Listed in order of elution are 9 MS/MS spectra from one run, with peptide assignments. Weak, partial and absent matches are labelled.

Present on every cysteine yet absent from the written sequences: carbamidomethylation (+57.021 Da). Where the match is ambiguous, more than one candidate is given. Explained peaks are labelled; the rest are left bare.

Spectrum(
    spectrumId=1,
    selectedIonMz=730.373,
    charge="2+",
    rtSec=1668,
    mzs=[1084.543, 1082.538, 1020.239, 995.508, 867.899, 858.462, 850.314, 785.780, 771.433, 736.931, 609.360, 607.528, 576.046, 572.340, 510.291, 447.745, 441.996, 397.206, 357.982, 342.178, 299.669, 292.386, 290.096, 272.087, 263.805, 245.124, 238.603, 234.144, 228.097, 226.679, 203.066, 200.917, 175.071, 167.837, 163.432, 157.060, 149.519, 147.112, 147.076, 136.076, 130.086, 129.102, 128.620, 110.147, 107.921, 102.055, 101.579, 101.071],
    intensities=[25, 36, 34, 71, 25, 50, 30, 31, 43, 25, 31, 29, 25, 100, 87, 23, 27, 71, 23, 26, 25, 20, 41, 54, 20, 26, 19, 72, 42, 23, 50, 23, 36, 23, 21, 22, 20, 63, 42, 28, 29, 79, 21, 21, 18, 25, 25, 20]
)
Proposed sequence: unknown

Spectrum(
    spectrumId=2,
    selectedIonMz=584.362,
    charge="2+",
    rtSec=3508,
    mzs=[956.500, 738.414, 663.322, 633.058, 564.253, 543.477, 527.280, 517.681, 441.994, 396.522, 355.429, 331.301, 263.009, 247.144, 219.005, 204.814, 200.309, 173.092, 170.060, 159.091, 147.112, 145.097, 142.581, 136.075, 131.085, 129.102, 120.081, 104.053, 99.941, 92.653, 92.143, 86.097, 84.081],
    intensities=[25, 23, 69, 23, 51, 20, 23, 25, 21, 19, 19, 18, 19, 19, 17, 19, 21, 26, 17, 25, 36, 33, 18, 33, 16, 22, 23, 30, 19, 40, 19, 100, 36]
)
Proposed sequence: unknown

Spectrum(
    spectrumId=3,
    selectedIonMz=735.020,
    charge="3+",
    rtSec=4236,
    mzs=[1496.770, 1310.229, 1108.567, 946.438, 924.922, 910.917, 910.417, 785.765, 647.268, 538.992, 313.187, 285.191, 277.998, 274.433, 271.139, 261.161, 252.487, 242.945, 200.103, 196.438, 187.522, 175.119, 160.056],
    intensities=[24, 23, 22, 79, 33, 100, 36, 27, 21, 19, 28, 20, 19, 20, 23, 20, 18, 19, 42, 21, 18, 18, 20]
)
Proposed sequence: unassigned

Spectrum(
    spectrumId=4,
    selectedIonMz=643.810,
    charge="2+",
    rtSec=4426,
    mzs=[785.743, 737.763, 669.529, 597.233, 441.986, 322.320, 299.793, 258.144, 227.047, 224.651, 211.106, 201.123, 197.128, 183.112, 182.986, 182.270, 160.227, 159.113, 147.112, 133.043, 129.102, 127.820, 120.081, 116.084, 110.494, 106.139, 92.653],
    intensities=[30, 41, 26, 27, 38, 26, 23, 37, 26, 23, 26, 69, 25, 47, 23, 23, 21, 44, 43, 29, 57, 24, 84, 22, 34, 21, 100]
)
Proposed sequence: no confident match

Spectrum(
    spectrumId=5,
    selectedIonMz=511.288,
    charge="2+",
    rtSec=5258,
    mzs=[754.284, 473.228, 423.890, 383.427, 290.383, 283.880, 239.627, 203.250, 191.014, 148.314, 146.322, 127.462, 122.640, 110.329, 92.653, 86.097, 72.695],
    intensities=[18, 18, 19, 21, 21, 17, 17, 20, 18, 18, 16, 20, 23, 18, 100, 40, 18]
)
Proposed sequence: not identified

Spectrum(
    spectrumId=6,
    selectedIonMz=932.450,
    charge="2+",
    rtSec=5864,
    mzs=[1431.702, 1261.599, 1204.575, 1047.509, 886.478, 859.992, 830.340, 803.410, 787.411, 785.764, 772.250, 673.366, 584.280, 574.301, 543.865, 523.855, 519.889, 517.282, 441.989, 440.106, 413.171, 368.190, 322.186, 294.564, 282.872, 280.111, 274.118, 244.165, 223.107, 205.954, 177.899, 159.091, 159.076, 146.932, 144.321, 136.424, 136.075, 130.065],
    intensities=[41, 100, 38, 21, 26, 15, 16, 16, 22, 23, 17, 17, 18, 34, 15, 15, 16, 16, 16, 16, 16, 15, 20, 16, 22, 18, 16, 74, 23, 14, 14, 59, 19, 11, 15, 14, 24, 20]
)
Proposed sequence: none found

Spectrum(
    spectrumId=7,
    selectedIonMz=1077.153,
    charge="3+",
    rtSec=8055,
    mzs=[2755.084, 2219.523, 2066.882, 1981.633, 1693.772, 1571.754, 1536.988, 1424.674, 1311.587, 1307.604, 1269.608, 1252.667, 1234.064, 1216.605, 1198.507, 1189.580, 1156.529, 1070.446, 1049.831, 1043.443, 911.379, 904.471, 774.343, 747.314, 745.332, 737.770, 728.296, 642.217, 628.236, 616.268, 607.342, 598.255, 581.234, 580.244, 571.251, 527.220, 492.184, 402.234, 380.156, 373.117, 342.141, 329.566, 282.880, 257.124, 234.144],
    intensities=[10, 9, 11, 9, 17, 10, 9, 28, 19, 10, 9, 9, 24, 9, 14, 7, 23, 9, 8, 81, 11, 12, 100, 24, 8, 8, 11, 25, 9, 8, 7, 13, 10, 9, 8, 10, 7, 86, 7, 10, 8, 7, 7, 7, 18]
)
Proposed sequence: no confident match

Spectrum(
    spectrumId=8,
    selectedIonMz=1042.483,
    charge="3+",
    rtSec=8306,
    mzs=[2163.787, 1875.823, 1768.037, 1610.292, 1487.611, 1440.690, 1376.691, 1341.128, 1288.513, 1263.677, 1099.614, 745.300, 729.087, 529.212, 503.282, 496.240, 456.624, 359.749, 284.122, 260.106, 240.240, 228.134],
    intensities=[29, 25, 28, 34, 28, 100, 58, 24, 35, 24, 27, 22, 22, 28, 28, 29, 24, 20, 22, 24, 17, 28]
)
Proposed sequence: no confident match

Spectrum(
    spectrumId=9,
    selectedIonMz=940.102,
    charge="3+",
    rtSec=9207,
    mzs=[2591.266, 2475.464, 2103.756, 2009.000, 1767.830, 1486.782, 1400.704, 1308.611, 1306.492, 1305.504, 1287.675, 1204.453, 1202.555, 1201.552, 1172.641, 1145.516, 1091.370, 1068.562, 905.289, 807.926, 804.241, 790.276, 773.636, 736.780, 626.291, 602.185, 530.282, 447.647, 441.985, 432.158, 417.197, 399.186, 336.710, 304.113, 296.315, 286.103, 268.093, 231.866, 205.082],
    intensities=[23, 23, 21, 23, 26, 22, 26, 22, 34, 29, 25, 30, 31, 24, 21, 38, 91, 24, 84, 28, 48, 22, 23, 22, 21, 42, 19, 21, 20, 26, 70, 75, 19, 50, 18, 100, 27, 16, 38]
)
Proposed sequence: unassigned

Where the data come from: The origin of the sample is Sparus aurata. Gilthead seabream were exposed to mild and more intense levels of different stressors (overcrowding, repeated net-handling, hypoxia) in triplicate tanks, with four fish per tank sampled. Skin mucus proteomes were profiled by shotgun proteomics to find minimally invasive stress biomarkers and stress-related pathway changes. Experimental condition: material: skin mucus; treatment: hypoxia. Proteins were digested with trypsin. Spectra were acquired on Q Exactive.